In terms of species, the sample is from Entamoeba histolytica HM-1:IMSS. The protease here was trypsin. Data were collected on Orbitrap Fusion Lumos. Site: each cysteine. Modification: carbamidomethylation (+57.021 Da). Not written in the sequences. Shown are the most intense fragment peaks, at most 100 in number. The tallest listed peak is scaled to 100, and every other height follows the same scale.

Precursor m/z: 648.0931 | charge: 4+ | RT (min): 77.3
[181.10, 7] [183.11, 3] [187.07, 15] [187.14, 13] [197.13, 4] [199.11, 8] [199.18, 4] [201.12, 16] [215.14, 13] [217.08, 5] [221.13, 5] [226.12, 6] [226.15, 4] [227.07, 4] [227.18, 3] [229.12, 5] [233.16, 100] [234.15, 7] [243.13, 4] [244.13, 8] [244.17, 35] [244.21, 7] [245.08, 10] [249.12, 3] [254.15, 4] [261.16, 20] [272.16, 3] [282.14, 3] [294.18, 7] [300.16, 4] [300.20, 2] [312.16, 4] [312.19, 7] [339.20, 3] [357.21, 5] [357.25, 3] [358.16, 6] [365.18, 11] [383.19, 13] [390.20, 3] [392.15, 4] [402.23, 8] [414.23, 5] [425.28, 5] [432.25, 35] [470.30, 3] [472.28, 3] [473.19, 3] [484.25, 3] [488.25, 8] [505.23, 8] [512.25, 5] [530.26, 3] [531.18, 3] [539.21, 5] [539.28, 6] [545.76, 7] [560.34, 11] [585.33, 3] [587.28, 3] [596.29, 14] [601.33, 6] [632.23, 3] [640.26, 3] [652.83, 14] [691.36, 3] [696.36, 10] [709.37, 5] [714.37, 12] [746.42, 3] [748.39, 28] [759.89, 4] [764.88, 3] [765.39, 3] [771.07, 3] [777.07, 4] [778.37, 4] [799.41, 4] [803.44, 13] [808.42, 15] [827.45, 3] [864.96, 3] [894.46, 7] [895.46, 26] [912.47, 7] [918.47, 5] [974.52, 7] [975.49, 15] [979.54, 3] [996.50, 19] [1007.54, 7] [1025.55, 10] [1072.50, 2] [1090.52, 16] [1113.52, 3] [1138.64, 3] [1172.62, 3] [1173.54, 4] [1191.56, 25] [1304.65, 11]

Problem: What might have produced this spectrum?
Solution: FIEDIDKLPTILTDGDGWKPTSK
How sure: very high, 99%

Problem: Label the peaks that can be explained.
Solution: PT-18 internal 181.10, TI-28 internal 187.14, TI-18 internal 197.13, PT internal 199.11, IL-28 internal 199.18, DI-28 internal 201.12, TI internal 215.14, TD internal 217.08, KP internal 226.15, ED-18 internal 227.07, IL internal 227.18, DI internal 229.12, a2 233.16, y2 234.15, IE internal 243.13, DK internal 244.13, ED internal 245.08, b2 261.16, y5-17(2+) 272.16, LPT-18 internal 294.18, LPT internal 312.19, IDK internal 357.21, IED internal 358.16, b3 390.20, y7(2+) 402.23, y4-18 414.23, LPTI internal 425.28, y4 432.25, IDKL internal 470.30, EDID internal 473.19, y9(2+) 488.25, b4 505.23, y15(3+) 539.28, y10(2+) 545.76, y5 560.34, y11-18(2+) 587.28, y11(2+) 596.29, y12(2+) 652.83, y13(2+) 709.37, y6 746.42, y14(2+) 759.89, y21(3+) 777.07, y7 803.44, y15(2+) 808.42, y16(2+) 864.96, y8 918.47, b8 974.52, y9 975.49, y10-18 1072.50, y10 1090.52, b10 1172.62, y11-18 1173.54, y11 1191.56, y12 1304.65

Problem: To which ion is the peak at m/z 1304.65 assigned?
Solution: m/z 1304.65 represents y12, namely the last 12 residues (LTDGDGWKPTSK), charge 1+.

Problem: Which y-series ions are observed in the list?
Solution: y2, y4, y5, y6, y7, y8, y9, y10, y11, y12, y13, y14, y15, y16 and y21.